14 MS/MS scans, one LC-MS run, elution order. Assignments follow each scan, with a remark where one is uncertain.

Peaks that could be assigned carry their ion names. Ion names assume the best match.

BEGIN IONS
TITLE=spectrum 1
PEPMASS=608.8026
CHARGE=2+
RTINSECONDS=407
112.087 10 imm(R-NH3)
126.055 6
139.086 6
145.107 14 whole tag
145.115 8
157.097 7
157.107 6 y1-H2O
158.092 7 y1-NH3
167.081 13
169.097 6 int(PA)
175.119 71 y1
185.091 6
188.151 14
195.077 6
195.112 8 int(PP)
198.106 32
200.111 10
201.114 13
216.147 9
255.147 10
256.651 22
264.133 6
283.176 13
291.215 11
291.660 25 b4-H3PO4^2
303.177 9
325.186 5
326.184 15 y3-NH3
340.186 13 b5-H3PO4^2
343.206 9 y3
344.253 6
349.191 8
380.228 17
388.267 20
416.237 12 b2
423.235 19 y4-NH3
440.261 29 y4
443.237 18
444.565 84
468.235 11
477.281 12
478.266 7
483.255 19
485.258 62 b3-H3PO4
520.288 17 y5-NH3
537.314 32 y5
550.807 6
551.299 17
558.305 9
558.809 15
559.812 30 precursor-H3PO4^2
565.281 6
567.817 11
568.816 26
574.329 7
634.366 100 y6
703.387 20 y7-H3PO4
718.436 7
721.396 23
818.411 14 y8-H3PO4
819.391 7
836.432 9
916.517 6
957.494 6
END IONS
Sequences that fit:
- [+144.1021]-RDS[+79.9663]PPPPAR: confident, 99%
Share of listed intensity explained: 48%
Bond coverage: 6 of 8
Organism: Homo sapiens

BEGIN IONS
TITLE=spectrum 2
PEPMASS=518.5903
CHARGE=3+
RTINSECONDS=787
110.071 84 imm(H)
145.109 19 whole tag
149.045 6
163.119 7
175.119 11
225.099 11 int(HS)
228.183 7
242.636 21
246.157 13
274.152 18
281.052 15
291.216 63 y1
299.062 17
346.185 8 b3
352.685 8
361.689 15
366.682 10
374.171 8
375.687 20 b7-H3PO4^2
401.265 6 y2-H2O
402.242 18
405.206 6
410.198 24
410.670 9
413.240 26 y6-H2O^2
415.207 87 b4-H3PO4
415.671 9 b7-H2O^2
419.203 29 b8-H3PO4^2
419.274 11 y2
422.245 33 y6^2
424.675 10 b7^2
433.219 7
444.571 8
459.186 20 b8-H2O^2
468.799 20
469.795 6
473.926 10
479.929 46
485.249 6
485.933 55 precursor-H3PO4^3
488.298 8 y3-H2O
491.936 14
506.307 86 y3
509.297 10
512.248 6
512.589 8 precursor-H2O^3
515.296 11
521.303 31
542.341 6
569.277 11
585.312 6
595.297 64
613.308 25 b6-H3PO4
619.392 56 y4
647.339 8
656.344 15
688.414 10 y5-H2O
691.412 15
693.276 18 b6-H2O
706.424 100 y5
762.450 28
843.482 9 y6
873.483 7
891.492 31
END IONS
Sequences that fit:
- [+144.1021]-GSGS[+79.9663]PTHSLSQK[+144.1021]: fairly confident, 95%
Share of listed intensity explained: 58%
Bond coverage: 7 of 11
Organism: Homo sapiens

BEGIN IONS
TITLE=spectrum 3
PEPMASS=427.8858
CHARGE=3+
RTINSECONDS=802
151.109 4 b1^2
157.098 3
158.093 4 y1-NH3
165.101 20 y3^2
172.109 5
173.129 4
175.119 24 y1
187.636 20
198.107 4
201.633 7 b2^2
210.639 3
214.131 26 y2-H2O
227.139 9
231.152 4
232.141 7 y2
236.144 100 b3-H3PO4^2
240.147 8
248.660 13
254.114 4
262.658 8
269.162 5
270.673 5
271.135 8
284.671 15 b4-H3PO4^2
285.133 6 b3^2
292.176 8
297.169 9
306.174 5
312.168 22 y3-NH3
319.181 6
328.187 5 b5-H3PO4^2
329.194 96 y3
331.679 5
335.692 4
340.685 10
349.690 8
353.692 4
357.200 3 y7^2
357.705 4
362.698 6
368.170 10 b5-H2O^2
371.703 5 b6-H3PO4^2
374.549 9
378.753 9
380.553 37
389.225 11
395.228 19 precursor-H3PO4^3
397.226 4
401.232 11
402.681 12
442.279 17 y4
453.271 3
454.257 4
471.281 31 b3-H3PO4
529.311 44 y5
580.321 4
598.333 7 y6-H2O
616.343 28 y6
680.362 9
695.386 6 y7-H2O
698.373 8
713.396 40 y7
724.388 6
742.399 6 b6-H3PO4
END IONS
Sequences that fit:
- [+144.1021]-RTS[+79.9663]PSSLPGR: fairly confident, 95%
Share of listed intensity explained: 65%
Bond coverage: 9 of 9
Organism: Homo sapiens

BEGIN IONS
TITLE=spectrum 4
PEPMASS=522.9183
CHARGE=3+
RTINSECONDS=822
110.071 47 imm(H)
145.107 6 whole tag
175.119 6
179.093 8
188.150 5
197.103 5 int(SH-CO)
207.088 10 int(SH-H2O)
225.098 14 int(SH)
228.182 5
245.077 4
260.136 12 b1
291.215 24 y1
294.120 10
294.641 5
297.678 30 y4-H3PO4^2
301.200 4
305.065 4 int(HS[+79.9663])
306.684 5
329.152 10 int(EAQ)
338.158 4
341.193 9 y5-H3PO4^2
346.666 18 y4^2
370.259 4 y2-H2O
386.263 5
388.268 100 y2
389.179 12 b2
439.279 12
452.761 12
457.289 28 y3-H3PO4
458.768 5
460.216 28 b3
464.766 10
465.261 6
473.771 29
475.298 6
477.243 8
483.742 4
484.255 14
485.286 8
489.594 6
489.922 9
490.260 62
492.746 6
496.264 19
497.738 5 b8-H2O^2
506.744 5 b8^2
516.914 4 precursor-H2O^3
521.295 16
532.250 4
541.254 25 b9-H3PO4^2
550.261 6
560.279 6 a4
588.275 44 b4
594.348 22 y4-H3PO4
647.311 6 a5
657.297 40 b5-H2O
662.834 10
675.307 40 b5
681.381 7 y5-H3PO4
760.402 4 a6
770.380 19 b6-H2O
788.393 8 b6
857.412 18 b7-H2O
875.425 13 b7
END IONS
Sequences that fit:
- [+144.1021]-DEAQSLSHS[+79.9663]PK[+144.1021]: confident, 99%
Share of listed intensity explained: 67%
Bond coverage: 10 of 10
Organism: Homo sapiens

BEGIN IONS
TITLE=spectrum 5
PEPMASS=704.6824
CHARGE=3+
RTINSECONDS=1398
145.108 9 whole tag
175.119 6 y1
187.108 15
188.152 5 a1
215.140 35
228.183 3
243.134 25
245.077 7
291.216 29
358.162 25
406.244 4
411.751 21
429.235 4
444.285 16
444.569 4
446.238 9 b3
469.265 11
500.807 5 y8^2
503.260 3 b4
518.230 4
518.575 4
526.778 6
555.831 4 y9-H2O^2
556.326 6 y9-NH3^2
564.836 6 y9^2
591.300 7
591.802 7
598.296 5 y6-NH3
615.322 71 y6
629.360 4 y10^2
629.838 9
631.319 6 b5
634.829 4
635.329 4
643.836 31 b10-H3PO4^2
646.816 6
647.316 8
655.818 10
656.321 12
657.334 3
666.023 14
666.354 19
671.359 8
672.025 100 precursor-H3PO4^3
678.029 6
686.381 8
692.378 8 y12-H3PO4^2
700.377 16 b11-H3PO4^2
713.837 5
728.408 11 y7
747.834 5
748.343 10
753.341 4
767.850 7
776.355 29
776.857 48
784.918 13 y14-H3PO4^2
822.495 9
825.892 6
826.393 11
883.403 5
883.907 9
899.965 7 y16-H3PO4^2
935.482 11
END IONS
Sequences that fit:
- [+144.1021]-ATEGQGS[+79.9663]EQK[+144.1021]IPGATNR: confident, 99%
Share of listed intensity explained: 40%
Bond coverage: 9 of 16
Organism: Bos taurus

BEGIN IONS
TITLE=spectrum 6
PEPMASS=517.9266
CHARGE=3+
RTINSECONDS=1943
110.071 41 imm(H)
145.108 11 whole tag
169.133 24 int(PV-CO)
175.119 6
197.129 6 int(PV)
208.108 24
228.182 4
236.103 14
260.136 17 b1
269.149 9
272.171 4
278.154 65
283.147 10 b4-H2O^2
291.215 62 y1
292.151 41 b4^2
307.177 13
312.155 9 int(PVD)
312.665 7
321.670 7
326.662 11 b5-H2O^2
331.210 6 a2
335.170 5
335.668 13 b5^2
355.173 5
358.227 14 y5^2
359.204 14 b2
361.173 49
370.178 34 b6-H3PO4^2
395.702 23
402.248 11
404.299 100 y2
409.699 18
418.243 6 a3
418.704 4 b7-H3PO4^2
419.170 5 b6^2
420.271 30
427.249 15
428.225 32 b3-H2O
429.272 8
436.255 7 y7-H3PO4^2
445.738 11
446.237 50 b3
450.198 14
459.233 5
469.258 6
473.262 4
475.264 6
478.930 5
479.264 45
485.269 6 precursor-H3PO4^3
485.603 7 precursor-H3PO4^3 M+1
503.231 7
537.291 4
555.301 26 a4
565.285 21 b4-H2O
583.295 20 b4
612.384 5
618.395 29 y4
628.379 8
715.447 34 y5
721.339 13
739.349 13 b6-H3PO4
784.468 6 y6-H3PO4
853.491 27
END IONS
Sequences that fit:
- [+144.1021]-DVSHSS[+79.9663]PVDLK[+144.1021]: fairly confident, 90%
- [+144.1021]-DVSHS[+79.9663]SPVDLK[+144.1021]: doubtful, 5%
The peaks do not settle the modification site.
Share of listed intensity explained: 59%
Bond coverage: 9 of 10
Organism: Homo sapiens

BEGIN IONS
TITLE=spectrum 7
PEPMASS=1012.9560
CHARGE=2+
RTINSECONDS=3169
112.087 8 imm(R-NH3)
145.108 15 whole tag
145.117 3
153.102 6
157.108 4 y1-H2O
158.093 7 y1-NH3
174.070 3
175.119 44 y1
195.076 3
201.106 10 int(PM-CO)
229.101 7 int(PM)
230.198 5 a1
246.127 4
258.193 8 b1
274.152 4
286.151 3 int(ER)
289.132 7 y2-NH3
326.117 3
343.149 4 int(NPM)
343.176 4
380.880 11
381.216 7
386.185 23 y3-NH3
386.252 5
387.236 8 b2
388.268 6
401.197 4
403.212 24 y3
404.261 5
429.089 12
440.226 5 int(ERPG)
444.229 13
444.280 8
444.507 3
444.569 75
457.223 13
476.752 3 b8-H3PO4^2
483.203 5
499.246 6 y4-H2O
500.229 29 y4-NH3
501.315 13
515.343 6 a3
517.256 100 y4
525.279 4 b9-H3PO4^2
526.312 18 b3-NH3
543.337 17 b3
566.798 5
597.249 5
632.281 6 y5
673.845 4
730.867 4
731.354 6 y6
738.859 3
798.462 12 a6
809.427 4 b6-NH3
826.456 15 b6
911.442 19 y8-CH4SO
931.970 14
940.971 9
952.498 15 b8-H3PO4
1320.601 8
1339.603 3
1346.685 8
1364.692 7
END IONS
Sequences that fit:
- [+144.1021]-IERPGEGS[+79.9663]PM[+15.9949]VDNPMR: confident, 99%
Share of listed intensity explained: 61%
Bond coverage: 9 of 15
Organism: Homo sapiens

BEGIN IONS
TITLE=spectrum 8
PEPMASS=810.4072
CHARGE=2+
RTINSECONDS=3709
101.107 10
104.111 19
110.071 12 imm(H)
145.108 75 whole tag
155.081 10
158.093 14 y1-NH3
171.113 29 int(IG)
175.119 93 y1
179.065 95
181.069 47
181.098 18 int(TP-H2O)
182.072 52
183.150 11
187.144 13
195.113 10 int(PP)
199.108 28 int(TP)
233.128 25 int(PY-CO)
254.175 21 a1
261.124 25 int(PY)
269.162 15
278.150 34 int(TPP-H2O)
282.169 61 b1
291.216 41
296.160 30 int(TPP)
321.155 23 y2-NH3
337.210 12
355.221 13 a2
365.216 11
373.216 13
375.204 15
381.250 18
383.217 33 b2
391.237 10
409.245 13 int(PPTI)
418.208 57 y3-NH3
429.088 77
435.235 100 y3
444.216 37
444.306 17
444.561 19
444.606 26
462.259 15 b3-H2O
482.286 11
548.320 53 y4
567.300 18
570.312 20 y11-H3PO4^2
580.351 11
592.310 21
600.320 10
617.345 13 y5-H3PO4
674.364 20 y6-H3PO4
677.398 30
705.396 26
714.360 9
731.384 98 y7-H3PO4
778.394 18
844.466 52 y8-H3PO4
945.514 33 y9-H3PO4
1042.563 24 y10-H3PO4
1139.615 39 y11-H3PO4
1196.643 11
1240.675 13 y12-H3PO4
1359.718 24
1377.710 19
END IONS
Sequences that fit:
- [+144.1021]-HTPPTIGGS[+79.9663]LPYR: confident, 99%
Share of listed intensity explained: 59%
Bond coverage: 5 of 12
Organism: Homo sapiens

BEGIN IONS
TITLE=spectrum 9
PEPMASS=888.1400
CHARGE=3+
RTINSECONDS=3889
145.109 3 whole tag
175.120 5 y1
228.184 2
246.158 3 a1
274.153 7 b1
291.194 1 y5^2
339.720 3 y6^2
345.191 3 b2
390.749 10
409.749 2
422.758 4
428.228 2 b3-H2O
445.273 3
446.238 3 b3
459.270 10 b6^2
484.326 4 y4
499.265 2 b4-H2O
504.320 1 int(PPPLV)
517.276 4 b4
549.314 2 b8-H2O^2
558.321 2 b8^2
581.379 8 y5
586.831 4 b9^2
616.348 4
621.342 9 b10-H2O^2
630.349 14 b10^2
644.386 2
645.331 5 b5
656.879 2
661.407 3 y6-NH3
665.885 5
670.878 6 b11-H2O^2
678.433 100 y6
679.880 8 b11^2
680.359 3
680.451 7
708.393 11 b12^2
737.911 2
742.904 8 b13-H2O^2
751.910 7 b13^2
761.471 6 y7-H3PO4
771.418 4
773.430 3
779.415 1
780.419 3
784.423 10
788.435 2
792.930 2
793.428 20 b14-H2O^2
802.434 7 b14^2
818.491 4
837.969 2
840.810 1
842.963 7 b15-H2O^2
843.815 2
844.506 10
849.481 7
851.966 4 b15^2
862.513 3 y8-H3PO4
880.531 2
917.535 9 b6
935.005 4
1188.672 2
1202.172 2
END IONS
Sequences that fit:
- [+144.1021]-EATAQK[+144.1021]PTGSVGSTVTT[+79.9663]PPPLVR: tentative, 45%
- [+144.1021]-EATAQK[+144.1021]PTGSVGS[+79.9663]TVTTPPPLVR: doubtful, 25%
- [+144.1021]-EATAQK[+144.1021]PTGSVGST[+79.9663]VTTPPPLVR: doubtful, 20%
The peaks do not settle the modification site.
Organism: Homo sapiens

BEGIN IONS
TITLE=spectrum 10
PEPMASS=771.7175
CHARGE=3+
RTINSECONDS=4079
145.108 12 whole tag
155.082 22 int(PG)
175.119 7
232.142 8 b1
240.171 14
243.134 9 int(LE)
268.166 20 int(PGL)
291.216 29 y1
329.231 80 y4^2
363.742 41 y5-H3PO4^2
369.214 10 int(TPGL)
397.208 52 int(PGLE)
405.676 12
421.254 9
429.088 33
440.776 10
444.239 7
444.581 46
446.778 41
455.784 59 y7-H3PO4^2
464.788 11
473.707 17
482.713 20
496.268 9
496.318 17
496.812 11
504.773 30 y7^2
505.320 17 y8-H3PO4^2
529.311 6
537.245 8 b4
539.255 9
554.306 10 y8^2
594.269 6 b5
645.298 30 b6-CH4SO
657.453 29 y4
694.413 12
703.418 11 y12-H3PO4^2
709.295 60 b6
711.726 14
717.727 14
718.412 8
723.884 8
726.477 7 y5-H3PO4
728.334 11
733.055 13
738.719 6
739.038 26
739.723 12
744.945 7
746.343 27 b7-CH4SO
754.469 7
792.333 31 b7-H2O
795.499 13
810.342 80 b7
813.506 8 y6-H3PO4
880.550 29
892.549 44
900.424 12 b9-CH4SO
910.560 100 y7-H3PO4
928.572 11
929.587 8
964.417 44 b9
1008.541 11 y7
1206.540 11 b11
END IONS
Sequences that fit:
- [+144.1021]-SM[+15.9949]GTGDTPGLEVPSS[+79.9663]PLRK[+144.1021]: fairly confident, 95%
Share of listed intensity explained: 63%
Bond coverage: 10 of 18
Organism: Homo sapiens

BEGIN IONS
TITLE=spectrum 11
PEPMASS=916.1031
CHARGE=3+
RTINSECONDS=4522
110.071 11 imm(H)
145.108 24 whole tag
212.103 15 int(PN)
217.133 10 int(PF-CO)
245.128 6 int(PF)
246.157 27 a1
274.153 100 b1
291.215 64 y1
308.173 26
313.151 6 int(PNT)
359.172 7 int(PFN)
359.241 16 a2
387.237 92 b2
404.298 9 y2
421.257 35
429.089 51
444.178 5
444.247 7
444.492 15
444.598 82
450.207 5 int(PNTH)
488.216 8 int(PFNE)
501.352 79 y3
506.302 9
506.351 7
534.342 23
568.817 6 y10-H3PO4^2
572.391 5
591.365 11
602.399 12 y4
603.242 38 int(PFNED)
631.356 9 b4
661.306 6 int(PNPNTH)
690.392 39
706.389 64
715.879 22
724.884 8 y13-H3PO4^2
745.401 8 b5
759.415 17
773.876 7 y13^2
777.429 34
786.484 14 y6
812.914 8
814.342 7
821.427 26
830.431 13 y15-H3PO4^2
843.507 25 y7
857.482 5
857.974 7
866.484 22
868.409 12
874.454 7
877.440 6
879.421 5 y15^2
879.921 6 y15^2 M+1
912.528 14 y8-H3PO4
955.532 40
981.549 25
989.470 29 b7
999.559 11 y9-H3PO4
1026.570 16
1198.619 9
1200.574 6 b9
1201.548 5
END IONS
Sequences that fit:
- [+144.1021]-EIPFNEDPNPNTHSS[+79.9663]GPSTPLK[+144.1021]: fairly confident, 85%
- [+144.1021]-EIPFNEDPNPNTHS[+79.9663]SGPSTPLK[+144.1021]: doubtful, 10%
The peaks do not settle the modification site.
Share of listed intensity explained: 52%
Bond coverage: 12 of 21
Organism: Homo sapiens

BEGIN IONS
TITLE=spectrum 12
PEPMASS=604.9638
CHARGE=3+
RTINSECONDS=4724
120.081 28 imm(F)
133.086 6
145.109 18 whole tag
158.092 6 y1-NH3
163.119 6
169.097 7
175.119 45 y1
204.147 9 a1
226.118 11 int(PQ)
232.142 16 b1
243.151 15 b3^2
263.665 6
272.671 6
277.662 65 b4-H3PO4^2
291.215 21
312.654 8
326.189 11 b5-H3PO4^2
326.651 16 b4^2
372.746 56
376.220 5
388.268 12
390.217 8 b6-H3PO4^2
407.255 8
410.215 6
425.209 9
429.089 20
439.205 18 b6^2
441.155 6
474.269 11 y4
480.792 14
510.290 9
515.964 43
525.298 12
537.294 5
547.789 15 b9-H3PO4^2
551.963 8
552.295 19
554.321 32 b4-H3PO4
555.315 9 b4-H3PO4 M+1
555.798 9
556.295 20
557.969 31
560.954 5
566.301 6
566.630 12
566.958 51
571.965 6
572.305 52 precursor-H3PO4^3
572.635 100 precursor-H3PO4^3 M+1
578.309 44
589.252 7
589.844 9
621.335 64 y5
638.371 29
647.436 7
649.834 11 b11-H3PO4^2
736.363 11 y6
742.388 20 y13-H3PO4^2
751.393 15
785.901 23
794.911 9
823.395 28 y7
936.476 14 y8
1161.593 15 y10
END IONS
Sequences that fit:
- [+144.1021]-SPRS[+79.9663]PQLSDFGLER: confident, 99%
Share of listed intensity explained: 53%
Bond coverage: 9 of 13
Organism: Homo sapiens

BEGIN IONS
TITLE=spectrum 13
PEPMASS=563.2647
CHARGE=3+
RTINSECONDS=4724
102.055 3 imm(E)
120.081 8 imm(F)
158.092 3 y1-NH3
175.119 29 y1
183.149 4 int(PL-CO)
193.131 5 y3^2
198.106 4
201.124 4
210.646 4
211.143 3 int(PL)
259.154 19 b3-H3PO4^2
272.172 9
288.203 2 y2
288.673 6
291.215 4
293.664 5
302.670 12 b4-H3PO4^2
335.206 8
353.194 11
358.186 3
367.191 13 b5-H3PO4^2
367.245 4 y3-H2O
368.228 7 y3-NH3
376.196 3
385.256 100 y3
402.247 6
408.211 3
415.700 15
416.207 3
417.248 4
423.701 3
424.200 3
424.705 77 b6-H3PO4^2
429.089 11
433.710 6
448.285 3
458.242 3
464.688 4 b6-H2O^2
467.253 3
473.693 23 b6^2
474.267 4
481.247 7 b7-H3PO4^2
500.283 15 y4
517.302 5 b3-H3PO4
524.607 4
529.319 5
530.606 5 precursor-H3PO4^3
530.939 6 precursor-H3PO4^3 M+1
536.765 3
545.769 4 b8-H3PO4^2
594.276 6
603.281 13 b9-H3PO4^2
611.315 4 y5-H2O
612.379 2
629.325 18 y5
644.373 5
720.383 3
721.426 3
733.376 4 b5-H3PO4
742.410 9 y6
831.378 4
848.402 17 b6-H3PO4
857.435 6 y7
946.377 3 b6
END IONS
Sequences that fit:
- [+144.1021]-RFS[+79.9663]SEDLEDPLR: fairly confident, 90%
- [+144.1021]-RFSS[+79.9663]EDLEDPLR: doubtful, 5%
The peaks do not settle the modification site.
Share of listed intensity explained: 73%
Bond coverage: 7 of 11
Organism: Homo sapiens

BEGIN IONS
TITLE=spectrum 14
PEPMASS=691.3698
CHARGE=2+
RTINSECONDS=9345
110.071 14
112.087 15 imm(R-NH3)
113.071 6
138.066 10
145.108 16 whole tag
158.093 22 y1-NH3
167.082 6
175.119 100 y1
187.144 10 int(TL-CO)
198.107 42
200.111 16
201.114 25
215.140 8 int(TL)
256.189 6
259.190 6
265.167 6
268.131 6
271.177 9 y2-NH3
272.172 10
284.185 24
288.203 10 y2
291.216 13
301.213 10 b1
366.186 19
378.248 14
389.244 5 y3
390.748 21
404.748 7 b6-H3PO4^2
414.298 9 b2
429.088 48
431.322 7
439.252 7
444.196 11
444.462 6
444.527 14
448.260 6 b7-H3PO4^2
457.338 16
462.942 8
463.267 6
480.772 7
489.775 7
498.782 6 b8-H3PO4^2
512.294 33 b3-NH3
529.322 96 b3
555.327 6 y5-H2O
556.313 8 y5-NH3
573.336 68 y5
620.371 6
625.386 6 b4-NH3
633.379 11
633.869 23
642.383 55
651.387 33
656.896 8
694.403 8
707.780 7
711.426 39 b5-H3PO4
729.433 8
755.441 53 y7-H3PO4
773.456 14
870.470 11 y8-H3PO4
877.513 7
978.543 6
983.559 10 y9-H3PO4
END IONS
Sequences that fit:
- [+144.1021]-RIDIS[+79.9663]PSTLR: confident, 98%
Share of listed intensity explained: 50%
Bond coverage: 7 of 9
Organism: Homo sapiens

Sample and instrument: The sample analysed here came from Homo sapiens. IMAC phosphopeptide enrichment, iTRAQ labelling (metastatic 116/117, parent 114/115), SCX fractionation, reversed-phase LC-MS/MS on LTQ Orbitrap Velos with HCD or CID fragmentation. Digestion: trypsin. Instrument = LTQ Orbitrap Velos.